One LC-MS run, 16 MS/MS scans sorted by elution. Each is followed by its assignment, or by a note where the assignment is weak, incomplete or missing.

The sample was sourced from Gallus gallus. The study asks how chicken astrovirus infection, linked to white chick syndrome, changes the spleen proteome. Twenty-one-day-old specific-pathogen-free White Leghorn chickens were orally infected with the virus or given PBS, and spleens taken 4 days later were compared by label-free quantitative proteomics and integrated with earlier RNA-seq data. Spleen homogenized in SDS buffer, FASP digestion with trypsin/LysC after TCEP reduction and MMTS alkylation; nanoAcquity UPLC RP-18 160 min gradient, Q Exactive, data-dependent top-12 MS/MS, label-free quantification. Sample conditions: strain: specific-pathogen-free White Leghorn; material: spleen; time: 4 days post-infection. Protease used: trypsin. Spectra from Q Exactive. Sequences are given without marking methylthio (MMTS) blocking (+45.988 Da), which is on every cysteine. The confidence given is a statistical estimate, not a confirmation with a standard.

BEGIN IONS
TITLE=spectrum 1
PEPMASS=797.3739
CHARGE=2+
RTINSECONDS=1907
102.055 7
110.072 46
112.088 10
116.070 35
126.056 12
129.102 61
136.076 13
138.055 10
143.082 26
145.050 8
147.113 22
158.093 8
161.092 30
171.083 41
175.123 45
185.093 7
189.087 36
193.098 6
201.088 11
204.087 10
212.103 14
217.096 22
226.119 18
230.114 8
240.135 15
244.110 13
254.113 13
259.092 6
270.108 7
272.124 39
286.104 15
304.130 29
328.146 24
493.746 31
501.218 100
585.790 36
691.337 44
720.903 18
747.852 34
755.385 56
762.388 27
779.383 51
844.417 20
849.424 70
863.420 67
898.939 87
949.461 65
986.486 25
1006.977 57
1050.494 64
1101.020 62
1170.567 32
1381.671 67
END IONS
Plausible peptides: unassigned
Measured neutral mass: 1592.733 Da

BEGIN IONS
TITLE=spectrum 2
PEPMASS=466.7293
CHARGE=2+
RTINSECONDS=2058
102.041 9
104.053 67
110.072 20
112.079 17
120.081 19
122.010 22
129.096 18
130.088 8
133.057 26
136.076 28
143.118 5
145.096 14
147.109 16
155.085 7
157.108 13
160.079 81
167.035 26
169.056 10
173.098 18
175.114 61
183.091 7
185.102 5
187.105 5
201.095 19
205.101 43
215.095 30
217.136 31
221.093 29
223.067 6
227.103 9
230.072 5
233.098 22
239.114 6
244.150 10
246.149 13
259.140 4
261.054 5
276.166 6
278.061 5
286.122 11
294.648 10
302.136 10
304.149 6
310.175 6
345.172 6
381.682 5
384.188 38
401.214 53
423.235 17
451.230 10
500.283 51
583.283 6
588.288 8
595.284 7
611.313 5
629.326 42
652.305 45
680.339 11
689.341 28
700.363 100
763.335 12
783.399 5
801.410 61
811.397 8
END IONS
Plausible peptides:
- YGPDVPER	0.45
Measured neutral mass: 931.444 Da
Fragment matches:
Y immonium	136.076
y1-H2O	157.108
b2	221.093
y3-NH3	384.188
y3	401.214
y4	500.283

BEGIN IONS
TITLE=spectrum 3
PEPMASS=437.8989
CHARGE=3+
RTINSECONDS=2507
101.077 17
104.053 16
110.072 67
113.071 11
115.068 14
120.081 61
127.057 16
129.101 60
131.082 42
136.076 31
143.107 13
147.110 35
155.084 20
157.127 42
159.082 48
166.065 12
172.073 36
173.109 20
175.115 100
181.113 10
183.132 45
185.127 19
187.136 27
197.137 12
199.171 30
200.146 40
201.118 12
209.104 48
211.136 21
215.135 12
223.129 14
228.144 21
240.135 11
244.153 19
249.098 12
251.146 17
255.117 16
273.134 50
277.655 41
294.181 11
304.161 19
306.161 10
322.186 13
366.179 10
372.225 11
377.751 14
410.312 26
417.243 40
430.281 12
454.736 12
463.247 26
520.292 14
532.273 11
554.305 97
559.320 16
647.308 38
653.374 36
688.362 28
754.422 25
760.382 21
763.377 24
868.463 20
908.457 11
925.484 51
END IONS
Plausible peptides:
- TGNLGNTVHIER with an M+1 precursor	0.90
Modified residues: none
Share of listed intensity explained: 28%
Cleavages seen: 7 of 11
Measured neutral mass: 1310.675 Da (M+1 peak)
Order not shown by the fragments: T1-L4, E11-R12
Fragment matches:
H immonium	110.072
a2	131.082
y4^2	277.655
y2	304.161
y3	417.243
y8-NH3^2	454.736
y8^2	463.247
y4	554.305
y5	653.374
y6	754.422
y7	868.463
y8-NH3	908.457
y8	925.484

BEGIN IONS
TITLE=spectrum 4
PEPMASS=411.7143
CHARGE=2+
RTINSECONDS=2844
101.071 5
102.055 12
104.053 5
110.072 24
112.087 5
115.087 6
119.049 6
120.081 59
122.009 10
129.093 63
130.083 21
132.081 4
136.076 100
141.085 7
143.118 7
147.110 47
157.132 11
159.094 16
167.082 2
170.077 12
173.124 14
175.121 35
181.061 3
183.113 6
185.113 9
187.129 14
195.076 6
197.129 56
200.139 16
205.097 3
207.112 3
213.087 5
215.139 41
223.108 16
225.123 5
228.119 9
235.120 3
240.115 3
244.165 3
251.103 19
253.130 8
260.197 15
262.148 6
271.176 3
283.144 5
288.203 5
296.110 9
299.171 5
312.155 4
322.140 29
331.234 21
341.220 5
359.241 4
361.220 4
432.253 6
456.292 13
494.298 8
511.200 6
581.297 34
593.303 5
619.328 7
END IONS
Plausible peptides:
- TQLCALK	0.40
Measured neutral mass: 821.414 Da
Fragment matches:
Q immonium	101.071
y1	147.110
b2-NH3	213.087
y2	260.197
y3	331.234
y5	593.303

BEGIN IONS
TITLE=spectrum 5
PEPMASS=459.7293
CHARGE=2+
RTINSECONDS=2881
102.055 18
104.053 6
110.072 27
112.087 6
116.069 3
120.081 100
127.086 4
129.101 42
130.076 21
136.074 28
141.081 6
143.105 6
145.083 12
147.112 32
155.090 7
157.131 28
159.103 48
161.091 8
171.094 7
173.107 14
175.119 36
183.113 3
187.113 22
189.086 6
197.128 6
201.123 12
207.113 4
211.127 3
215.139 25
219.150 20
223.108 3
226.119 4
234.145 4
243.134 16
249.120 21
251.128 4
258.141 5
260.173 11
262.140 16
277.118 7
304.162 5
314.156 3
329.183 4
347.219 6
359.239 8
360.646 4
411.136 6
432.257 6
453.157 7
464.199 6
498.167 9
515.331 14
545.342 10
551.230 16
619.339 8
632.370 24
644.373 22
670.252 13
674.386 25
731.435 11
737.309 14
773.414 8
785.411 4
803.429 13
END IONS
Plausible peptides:
- DEELKER	0.90
Modified residues: none
Share of listed intensity explained: 14%
Cleavages seen: 6 of 6
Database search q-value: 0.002
Measured neutral mass: 917.444 Da
Order not shown by the fragments: none
Fragment matches:
E immonium	102.055
R-NH3 immonium	112.087
y1	175.119
y2	304.162
y5-NH3^2	329.183
y3	432.257
y4	545.342
y5	674.386
y6-H2O	785.411
y6	803.429

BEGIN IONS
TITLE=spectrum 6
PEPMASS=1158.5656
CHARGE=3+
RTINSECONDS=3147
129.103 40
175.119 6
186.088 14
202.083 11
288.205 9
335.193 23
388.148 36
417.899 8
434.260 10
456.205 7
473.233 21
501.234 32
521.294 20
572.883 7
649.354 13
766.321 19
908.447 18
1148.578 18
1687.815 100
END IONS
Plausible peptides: unassigned
Measured neutral mass: 3472.675 Da
Seems to contain ions of: ANSDLKPQADQSPSDLQSVSTK (2+), giving b2 186.088, y3 335.193, b4 388.148, y4 434.260, y5 521.294, y6 649.354, y11 1148.578, y16 1687.815

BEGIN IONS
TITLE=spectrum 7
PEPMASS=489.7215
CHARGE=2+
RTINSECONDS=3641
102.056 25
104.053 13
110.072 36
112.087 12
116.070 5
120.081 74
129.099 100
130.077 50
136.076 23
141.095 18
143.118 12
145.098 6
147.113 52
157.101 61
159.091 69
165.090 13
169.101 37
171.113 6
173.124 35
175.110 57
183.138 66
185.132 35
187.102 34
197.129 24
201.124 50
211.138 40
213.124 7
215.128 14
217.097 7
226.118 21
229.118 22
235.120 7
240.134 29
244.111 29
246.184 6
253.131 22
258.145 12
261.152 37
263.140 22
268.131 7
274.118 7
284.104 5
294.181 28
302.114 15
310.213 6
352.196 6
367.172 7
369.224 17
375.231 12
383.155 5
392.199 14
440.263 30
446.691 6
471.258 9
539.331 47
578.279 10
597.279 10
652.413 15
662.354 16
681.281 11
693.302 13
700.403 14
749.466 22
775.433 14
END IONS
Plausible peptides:
- EGVDWMNK	0.85
Modified residues: none
Share of listed intensity explained: 17%
Cleavages seen: 5 of 7
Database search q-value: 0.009
Measured neutral mass: 977.428 Da
Order not shown by the fragments: E1-V3
Fragment matches:
a1	102.056
M immonium	104.053
y1	147.113
W immonium	159.091
a3	258.145
y2	261.152
b3-H2O	268.131
b4-H2O	383.155
y3	392.199
y4	578.279
y5	693.302

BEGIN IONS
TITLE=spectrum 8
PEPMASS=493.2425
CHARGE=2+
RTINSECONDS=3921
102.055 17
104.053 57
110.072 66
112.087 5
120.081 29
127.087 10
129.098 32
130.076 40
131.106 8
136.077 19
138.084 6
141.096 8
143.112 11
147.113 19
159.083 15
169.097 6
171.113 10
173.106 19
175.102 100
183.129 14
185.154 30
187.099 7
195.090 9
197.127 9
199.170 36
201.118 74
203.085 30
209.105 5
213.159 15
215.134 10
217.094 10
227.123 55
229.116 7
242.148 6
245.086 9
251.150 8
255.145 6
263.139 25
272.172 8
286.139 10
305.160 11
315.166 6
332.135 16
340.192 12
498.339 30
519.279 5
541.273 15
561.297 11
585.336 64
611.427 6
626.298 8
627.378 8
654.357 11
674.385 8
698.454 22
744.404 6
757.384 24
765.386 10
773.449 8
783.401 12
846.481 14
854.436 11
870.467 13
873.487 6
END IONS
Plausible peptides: no reliable match
Measured neutral mass: 984.470 Da

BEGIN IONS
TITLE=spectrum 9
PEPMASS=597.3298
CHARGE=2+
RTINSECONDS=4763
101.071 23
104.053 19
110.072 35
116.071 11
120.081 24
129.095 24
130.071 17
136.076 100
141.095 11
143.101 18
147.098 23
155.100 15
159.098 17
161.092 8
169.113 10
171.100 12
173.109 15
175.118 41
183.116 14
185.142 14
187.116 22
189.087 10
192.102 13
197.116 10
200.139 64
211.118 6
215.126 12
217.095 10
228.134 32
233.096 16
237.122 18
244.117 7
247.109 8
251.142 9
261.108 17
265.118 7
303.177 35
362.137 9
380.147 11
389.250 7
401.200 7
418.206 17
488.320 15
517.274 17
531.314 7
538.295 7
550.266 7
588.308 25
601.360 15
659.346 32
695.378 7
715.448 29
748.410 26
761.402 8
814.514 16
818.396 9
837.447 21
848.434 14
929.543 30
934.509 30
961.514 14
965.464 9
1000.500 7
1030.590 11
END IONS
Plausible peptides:
- TYDPLIKSTR	0.30
Measured neutral mass: 1192.645 Da
Fragment matches:
Y immonium	136.076
y1	175.118
a2	237.122
b2-H2O	247.109
b2	265.118
b3-H2O	362.137
b3	380.147
y9-NH3^2	538.295
y7	814.514
y8	929.543

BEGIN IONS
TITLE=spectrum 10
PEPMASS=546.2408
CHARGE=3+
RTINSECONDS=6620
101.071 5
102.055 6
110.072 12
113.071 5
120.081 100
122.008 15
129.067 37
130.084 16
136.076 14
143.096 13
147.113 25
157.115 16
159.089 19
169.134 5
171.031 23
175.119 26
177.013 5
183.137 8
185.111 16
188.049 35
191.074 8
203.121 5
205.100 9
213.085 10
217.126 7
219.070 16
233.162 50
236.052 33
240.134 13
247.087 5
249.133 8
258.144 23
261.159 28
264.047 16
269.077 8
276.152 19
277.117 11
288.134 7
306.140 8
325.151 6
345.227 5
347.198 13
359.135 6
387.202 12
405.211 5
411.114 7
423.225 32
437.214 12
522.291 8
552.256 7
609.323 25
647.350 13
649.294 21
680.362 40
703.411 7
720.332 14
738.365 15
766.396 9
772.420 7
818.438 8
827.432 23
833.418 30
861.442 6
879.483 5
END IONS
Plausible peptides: no confident match
Measured neutral mass: 1635.701 Da
Seems to contain ions of: NCFASVFEK (2+), giving y1 147.113, b2 264.047, b3 411.114, y3 423.225, y4 522.291, y5 609.323, y6 680.362, y7 827.432

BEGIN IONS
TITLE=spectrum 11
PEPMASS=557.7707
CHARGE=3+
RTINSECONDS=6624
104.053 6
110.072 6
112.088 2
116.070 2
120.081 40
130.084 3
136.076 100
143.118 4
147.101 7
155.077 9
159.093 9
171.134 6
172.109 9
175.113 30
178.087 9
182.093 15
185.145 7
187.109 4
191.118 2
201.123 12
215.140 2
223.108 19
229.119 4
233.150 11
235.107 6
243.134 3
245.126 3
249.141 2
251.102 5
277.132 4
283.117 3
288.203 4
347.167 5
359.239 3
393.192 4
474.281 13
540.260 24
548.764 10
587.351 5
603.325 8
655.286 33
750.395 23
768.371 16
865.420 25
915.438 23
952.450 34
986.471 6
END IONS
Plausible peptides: unidentified
Measured neutral mass: 1670.290 Da
Seems to contain ions of: YSDFEWLR (2+), giving b2 251.102, y2 288.203, y3 474.281, y4 603.325, y5 750.395, y6 865.420, y7 952.450

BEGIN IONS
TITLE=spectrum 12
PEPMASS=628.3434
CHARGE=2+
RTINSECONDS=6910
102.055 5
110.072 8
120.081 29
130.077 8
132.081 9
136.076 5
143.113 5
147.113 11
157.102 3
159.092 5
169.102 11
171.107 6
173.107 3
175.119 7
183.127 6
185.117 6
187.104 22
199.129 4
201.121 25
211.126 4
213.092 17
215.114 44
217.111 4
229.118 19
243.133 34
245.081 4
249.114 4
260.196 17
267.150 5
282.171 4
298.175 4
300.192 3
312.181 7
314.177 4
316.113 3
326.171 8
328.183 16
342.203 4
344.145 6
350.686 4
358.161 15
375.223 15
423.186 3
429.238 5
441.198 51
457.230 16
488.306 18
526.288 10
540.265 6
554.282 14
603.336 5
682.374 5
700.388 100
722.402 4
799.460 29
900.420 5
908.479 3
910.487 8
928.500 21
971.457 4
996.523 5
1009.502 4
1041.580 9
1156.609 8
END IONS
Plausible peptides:
- TFKM[+15.9949]MLDLLK	0.40
Measured neutral mass: 1254.672 Da
Fragment matches:
F immonium	120.081
y1	147.113
y2	260.196
y4	488.306

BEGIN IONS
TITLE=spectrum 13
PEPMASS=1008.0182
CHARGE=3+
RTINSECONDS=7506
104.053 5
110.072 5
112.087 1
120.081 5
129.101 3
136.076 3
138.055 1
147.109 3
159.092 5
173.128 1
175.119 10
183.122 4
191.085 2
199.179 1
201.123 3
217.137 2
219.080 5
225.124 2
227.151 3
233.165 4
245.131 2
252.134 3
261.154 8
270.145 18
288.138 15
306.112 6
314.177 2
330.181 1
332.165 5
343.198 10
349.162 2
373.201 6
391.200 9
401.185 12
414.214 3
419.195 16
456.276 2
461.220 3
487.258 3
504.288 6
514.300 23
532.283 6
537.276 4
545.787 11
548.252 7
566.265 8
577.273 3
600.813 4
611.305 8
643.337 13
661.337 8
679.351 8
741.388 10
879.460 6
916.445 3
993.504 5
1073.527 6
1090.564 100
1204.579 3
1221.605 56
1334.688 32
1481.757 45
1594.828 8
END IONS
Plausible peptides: unknown
Measured neutral mass: 3021.033 Da
Seems to contain ions of: LSSMIFIMPNHVEPLER (2+), giving y1 175.119, b2 201.123, b4 419.195, y4 514.300, b5 532.283, y5 643.337, b6 679.351, y9 1090.564, y10 1221.605, y11 1334.688, y12 1481.757

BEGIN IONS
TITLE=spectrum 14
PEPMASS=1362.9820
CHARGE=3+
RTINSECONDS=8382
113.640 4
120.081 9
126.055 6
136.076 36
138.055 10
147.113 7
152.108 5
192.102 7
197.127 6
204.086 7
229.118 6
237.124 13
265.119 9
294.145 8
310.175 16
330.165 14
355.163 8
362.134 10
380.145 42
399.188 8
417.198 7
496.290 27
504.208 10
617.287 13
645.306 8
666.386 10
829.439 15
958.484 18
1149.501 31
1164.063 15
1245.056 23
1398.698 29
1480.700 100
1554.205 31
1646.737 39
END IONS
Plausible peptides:
- YTDLTSLDAFPSSTVYPTKDEENNPLETEYGLSVYK	0.90
Modified residues: none
Share of listed intensity explained: 56%
Cleavages seen: 9 of 35
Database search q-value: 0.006
Measured neutral mass: 4085.924 Da
Order not shown by the fragments: Y1-T2, L4-F10, P11-N24, P25-T28, G31-V34
Fragment matches:
F immonium	120.081
Y immonium	136.076
y1	147.113
internal DL	229.118
a2	237.124
b2	265.119
y2	310.175
internal TDL	330.165
b3-H2O	362.134
b3	380.145
internal DLTS	417.198
y6	666.386
y7	829.439
y8	958.484
y12	1398.698
y26^2	1480.700

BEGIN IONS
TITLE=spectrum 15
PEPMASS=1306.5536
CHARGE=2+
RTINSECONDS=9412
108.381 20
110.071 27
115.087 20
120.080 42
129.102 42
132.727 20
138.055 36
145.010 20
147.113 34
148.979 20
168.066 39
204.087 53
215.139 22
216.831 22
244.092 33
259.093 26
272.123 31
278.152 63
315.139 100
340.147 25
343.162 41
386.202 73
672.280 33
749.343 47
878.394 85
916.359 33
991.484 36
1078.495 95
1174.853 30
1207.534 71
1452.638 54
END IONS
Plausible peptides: no peptide assigned
Measured neutral mass: 2611.093 Da

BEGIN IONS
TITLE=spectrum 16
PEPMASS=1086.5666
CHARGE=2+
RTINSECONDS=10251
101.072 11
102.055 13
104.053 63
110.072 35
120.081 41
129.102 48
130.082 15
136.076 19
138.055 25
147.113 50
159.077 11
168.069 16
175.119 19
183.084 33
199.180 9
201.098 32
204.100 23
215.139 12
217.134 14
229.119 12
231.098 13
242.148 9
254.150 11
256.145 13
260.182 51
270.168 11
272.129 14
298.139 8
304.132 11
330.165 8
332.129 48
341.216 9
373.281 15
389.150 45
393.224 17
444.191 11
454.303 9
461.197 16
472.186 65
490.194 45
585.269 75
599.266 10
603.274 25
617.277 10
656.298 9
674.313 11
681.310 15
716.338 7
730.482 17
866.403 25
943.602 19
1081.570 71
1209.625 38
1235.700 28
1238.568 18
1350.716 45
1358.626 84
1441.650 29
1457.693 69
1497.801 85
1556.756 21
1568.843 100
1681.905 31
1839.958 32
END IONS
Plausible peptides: none found
Measured neutral mass: 2171.119 Da